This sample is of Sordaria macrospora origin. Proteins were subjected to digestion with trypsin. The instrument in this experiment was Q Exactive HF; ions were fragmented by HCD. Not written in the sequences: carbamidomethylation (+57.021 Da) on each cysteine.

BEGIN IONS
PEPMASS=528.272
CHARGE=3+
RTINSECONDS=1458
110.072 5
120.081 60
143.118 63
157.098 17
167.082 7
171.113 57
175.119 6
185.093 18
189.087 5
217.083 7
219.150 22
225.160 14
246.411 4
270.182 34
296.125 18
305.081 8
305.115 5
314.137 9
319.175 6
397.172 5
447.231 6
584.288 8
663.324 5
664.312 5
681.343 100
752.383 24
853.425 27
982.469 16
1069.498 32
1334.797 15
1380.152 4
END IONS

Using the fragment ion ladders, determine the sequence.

Converting the precursor at m/z 528.272 (3+) to neutral mass gives 1581.794 Da.

y ions in order from the C-terminus, measured from water plus a proton (19.018):
y1 175.119: +156.101 = R
y3 319.175: +144.056 = tentatively G + S, order unknown
y4 447.231: +128.056 = Q
y5 584.288: +137.057 = H
y6 681.343: +97.055 = P
y7 752.383: +71.040 = A
y8 853.425: +101.042 = T
y9 982.469: +129.044 = E
y10 1069.498: +87.029 = S
From the last y ion to the whole peptide (MH+): 513.30 = a gap, left open

The b series is read from the N-terminus and starts from a proton (1.007):
b2 171.113: +170.106 = tentatively A + V, or G + L/I, order unknown
b3 270.182: +99.069 = V

Joining the ladders at b 270.182 and y 1069.498: 244.13 = tentatively F + P, or L/I + M, order unknown

Reading, N- to C-terminus: <gap 170.106>V<gap 244.13>SETAPHQ<gap 144.056>R (unresolved stretches are given as masses).

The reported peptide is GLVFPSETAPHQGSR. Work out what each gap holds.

170.106 = GL (calculated 170.106)
244.13 = FP (calculated 244.121)
144.056 = GS (calculated 144.053)
Its calculated mass is 1581.790 Da, and the precursor gives 1581.794.

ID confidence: high
Peak assignments: 681.343 -> y6 | 143.118 -> a2 | 120.081 -> F immonium | 171.113 -> b2 | 270.182 -> b3 | 1069.498 -> y10 | 853.425 -> y8 | 752.383 -> y7 | 185.093 -> int PS | 296.125 -> int PSE-H2O | 157.098 -> int PS-CO | 982.469 -> y9 | 314.137 -> int PSE | 584.288 -> y5 | 167.082 -> int PS-H2O | 217.083 -> int SE | 447.231 -> y4 | 175.119 -> y1 | 319.175 -> y3 | 664.312 -> y6-NH3 | 110.072 -> H immonium | 189.087 -> int SE-CO | 663.324 -> y6-H2O